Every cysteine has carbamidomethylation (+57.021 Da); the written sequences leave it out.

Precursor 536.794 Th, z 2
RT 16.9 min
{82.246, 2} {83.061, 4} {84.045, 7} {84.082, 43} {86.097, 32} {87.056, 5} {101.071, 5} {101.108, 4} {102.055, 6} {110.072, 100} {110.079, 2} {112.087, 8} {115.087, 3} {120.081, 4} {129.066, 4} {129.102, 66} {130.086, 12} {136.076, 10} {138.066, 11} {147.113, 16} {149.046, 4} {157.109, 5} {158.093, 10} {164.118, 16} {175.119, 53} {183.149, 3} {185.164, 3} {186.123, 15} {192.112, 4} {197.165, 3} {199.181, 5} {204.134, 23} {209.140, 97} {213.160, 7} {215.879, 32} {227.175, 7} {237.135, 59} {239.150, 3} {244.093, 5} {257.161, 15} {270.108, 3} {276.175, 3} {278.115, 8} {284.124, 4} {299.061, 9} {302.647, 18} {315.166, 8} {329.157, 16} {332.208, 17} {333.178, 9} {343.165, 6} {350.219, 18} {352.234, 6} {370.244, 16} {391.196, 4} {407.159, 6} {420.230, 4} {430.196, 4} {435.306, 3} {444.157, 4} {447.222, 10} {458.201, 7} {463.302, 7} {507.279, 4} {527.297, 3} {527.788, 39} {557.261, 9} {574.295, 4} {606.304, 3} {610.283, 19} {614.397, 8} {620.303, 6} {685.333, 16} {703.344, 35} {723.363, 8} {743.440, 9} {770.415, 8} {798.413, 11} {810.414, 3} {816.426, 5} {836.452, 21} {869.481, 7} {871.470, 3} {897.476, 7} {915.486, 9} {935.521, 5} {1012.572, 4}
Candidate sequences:
#1 HVIIYNEGK	99%
PTMs: none; Elemental formula: C49H77N13O14; Explained intensity: 62%; Bond coverage: 8 of 8; Source protein: Alpha tocopherol transfer protein (EmuJ_000757800, U6HVU4); Protein's organism: Echinococcus multilocularis; Observed mass: 1071.573 Da; Stretches of unproven order: none
What each peak is: {"147.11": "y1", "204.13": "y2", "333.18": "y3", "447.22": "y4", "610.28": "y5", "723.36": "y6", "836.45": "y7", "935.52": "y8", "237.14": "b2", "350.22": "b3", "463.30": "b4", "129.10": "y1-H2O", "130.09": "y1-NH3", "186.12": "y2-H2O", "315.17": "y3-H2O", "430.20": "y4-NH3", "332.21": "b3-H2O", "209.14": "a2", "435.31": "a4", "527.79": "precursor-H2O++", "185.16": "internal-VI-CO", "199.18": "internal-II-CO", "213.16": "internal-VI", "227.18": "internal-II", "244.09": "internal-NE", "278.12": "internal-YN", "391.20": "internal-IYN", "407.16": "internal-YNE", "84.05": "imm(E-H2O)", "84.08": "imm(K-NH3)", "86.10": "imm(L/I)", "87.06": "imm(N)", "101.11": "imm(K)", "102.06": "imm(E)", "110.07": "imm(H)", "136.08": "imm(Y)"}

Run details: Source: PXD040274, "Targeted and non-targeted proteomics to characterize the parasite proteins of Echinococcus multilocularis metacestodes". The sample material stems from Echinococcus multilocularis. Conditions of this sample: material: metacestode vesicle tissue; method: nanoLC C18, Q Exactive, data-dependent label-free. Protein cleavage by trypsin. These are HCD spectra.